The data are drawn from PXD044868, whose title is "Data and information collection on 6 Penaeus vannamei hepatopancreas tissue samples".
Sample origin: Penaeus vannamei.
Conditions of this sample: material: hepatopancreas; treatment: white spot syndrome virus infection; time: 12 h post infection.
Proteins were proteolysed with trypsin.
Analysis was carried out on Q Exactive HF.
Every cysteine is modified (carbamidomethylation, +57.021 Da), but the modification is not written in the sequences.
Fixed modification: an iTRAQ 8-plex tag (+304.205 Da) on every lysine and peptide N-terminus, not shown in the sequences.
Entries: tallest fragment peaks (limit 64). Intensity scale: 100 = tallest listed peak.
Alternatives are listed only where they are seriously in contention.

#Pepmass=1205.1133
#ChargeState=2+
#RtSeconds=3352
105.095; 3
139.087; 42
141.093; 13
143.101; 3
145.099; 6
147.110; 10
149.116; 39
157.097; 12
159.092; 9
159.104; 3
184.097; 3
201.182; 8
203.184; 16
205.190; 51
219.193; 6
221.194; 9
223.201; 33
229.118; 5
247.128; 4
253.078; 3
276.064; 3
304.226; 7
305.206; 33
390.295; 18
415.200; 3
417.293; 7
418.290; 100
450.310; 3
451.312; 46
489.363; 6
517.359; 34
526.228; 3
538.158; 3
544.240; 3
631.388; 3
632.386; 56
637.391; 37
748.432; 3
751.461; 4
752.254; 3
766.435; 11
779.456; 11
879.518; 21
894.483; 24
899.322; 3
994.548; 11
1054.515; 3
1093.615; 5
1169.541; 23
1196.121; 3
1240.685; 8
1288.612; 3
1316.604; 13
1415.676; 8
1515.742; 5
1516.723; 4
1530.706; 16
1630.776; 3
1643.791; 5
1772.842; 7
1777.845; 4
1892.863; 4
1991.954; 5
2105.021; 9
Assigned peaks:
b1 418.290
b3 632.386
y1 451.312
y2 637.391
b2 517.359
b5 894.483
b7 1169.541
y4 879.518
a1 390.295
b10 1530.706
b8 1316.604
y5 994.548
b4 779.456
y3 766.435
W immonium 159.092
y7 1240.685
b9 1415.676
b12 1772.842
a2 489.363
b11 1643.791
y13 1991.954
y9 1515.742
internal DL 229.118
y6 1093.615
y11 1777.845
y12 1892.863
a4 751.461
b6 1054.515
a8 1288.612
internal DFDC 538.158
parent-H2O^2 1196.121
y10 1630.776
internal DC 276.064
internal DLEW 544.240
y3-H2O 748.432
Best match: IVDFDCDFVDLEWK
Confidence: firm
Elemental formula: C97[13C]14H165N23[15N]2O32S | Precursor error: -2.6 ppm | Explained intensity: 60% | Source protein: Projectin (C7M84_009914, A0A423T5F8) | Residues: 1634-1647 | Observed mass: 2408.212 Da | Order not shown by the fragments: none